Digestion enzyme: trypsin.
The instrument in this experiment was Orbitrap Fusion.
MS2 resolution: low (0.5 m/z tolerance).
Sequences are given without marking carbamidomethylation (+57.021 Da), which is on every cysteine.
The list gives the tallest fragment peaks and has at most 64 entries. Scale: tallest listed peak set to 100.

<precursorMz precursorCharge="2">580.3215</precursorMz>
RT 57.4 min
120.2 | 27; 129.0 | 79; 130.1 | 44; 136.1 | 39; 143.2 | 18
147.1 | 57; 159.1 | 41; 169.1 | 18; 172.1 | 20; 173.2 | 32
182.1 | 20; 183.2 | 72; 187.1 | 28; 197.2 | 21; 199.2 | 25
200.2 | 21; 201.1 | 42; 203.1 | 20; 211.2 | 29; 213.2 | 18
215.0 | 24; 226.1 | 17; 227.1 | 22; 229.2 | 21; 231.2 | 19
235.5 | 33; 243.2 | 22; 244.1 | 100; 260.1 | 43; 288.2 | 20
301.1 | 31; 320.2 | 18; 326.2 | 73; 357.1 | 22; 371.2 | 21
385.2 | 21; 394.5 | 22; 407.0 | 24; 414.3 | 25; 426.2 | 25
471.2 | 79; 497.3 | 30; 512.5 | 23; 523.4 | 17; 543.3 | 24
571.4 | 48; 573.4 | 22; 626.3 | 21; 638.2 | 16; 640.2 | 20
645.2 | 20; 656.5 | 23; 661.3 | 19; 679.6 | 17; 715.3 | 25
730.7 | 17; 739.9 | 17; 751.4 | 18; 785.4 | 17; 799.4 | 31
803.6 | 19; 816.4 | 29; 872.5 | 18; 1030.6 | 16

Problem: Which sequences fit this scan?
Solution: QVEFIEAVPK
Probability: 0.99
Alternatives: -

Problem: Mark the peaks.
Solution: 120.2 (imm F), 129.0 (y1-H2O), 147.1 (y1), 211.2 (b2-NH3), 226.1 (y2-H2O), 227.1 (y2-NH3), 244.1 (y2), 357.1 (b3), 414.3 (y4), 543.3 (y5), 571.4 (parent-H2O++), 656.5 (y6), 785.4 (y7-H2O), 799.4 (b7-H2O), 803.6 (y7)

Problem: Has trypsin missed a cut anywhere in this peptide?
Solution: No, none.

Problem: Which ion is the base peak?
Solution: For m/z 244.1, the assignment is y2: the last 2 residues (PK), charge 1+.

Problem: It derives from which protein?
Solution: 4-coumarate CoA ligase (MSMEI_2300, I7FB52), residues 501 to 510.